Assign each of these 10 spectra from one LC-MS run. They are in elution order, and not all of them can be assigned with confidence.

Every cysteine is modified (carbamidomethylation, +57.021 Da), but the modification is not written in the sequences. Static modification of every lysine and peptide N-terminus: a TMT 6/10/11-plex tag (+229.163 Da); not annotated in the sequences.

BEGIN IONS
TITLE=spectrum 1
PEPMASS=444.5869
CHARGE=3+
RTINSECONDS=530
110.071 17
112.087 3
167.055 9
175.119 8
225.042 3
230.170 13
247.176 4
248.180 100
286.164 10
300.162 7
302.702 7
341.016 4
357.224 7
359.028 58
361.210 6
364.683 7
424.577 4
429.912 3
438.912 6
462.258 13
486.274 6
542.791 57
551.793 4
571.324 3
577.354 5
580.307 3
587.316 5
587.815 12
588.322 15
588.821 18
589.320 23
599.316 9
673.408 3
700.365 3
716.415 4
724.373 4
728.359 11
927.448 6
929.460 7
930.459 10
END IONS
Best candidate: no confident match

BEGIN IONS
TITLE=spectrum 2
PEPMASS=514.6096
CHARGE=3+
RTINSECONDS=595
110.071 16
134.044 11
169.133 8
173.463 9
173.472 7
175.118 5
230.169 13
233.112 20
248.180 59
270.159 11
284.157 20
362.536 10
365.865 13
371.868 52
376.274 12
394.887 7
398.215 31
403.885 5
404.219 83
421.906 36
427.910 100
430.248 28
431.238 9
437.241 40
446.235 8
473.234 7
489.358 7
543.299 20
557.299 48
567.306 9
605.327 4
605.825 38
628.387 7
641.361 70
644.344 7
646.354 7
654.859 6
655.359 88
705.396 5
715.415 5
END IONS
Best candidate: no peptide assigned

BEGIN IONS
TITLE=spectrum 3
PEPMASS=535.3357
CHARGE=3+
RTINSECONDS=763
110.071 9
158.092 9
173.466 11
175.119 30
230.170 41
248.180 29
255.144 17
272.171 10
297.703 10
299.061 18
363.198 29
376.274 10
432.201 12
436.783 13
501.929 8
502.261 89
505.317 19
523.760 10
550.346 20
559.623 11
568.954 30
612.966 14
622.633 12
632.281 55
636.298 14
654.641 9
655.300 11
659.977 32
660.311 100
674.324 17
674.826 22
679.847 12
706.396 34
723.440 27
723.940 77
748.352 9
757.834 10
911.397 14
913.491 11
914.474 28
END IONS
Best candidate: no reliable match

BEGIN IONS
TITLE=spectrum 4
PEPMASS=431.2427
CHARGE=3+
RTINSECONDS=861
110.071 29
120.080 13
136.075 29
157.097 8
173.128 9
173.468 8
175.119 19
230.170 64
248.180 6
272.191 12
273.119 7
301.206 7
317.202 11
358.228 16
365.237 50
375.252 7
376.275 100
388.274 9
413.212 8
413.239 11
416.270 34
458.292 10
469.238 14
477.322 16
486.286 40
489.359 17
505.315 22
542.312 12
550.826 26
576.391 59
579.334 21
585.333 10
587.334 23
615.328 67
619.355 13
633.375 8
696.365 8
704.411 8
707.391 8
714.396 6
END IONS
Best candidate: no peptide assigned

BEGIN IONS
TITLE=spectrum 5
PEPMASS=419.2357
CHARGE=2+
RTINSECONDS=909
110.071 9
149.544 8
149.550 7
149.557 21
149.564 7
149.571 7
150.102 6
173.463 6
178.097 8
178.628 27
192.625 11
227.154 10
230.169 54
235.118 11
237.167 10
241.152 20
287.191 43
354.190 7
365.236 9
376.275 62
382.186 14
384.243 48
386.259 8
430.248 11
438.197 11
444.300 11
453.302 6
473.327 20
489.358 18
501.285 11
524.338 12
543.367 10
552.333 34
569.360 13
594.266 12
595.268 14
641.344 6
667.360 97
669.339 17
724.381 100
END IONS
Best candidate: no peptide assigned

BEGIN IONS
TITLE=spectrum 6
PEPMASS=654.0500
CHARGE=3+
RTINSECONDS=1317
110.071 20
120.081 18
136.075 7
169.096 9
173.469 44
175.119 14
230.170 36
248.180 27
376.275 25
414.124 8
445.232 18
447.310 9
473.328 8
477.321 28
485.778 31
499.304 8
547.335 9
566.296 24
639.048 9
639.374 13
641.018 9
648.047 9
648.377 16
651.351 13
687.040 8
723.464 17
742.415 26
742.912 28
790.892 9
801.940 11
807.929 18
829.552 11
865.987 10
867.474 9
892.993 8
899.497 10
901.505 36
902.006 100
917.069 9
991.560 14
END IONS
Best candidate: unknown

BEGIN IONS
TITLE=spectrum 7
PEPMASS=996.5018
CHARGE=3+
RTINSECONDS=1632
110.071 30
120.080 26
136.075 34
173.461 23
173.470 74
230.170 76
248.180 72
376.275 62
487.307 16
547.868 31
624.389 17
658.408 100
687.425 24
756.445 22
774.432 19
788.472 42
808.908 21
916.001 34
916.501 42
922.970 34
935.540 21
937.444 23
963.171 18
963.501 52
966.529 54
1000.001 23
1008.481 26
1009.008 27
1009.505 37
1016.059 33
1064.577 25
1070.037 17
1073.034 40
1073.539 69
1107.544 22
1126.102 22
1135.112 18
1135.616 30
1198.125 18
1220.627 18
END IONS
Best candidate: unidentified

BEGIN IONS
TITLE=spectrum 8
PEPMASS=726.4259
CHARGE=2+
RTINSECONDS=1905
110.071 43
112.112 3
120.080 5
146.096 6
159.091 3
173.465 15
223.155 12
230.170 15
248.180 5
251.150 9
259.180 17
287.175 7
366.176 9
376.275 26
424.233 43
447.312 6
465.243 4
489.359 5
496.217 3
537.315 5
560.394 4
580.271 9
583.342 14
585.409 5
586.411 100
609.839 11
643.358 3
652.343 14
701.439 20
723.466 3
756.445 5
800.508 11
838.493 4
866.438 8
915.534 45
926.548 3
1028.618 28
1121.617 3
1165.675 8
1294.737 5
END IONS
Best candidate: unassigned

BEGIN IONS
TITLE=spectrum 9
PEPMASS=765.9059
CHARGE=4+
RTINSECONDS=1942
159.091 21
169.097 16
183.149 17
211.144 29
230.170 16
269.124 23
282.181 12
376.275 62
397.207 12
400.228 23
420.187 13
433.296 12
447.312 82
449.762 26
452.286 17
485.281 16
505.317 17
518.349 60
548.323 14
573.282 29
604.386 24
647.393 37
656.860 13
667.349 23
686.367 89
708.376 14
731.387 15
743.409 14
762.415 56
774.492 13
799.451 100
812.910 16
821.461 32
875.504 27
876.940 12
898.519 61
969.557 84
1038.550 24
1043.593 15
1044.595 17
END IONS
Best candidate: no peptide assigned

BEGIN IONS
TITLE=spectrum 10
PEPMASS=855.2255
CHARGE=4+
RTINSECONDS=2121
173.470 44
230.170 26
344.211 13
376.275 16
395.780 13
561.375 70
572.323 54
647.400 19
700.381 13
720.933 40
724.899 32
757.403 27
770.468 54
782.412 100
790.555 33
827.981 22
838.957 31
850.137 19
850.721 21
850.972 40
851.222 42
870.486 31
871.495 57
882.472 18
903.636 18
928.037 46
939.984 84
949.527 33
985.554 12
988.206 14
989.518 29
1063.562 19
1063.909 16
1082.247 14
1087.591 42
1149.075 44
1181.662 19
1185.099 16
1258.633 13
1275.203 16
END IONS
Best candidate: no reliable match

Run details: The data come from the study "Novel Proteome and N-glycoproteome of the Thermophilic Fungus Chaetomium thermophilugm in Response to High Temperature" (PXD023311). Sample from Thermochaetoides thermophila. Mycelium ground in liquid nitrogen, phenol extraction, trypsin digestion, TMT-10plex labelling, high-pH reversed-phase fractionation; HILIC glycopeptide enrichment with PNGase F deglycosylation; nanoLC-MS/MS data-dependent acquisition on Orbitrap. Recorded for this sample: strain: CGMCC 3.17990; material: mycelium; medium: CCM medium; time: 3 days growth; temperature: 30, 50 and 55 °C mixed in one TMT set; fraction: 2. Proteins were cut into peptides with trypsin. Precursors were fragmented using HCD; instrument: Q Exactive Plus.